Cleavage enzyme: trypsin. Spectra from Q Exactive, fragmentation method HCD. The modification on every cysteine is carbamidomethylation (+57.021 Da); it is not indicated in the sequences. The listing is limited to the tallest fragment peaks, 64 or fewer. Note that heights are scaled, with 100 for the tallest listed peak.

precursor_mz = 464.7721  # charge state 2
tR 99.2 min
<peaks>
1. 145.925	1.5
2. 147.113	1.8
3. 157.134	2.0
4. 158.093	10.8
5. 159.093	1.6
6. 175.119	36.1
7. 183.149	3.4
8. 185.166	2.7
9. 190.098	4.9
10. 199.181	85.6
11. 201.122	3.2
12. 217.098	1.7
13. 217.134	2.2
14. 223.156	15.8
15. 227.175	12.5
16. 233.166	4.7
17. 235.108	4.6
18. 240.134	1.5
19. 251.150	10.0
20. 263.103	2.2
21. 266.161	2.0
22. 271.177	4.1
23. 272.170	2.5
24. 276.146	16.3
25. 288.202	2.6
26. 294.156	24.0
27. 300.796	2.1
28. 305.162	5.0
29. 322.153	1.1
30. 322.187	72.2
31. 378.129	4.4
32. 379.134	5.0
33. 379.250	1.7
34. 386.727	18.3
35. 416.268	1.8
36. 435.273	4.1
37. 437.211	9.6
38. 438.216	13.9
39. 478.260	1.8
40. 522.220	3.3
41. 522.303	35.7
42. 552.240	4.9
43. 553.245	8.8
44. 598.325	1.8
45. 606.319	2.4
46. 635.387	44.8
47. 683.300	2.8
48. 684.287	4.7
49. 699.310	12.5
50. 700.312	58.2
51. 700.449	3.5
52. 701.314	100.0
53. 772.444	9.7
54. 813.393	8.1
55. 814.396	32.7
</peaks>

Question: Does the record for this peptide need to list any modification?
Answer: No modifications to list.

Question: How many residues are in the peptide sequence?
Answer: A total of 8 residues.

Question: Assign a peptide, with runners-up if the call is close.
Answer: GVHLSFIR
Estimated confidence: 99%

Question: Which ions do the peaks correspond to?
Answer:
y(1)-NH3: 158.093
y(1): 175.119
a(3): 266.161
y(2)-NH3: 271.177
b(3)-H2O: 276.146
y(2): 288.202
b(3): 294.156
y(6)^2: 386.727
y(3): 435.273
y(4): 522.303
y(5): 635.387
y(6): 772.444

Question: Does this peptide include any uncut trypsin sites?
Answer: No missed cleavages.

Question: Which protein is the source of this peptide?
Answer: ADP-ribosylation factor GTPase-activating protein 2 (Arfgap2, Q3MID3), residues 57 to 64; number of other genes with the same peptide: 2.